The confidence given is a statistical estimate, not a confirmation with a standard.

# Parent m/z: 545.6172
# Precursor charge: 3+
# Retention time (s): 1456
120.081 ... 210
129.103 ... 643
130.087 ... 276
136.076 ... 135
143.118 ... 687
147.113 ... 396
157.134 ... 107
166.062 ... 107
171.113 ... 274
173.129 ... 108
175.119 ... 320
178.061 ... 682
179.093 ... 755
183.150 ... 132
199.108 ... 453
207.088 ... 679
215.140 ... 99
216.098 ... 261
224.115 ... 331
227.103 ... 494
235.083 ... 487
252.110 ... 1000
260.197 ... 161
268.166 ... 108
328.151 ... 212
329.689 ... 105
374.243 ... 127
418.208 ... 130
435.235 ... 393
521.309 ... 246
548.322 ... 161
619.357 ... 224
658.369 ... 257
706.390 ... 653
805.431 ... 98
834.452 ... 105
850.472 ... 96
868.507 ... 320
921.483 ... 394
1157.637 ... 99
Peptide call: [Carbamidomethyl]-GHPETSTPLHFNLK
Reliability: tentative
Alternatives: GH[Carbamidomethyl]PETSTPLHFNLK - doubtful
Labelled peaks (top candidate):
120.081 imm(F)
129.103 y1-H2O
130.087 y1-NH3
147.113 y1
224.115 a2
252.110 b2
260.197 y2
328.151 internal PET
329.689 y5^2
374.243 y3
521.309 y4
658.369 y5
868.507 y7
1157.637 y10

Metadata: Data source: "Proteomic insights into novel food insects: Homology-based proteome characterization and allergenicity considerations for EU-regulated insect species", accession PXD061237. Experimental condition: material: dried whole insect powder. The sample was digested using trypsin. These spectra were measured on Q Exactive HF.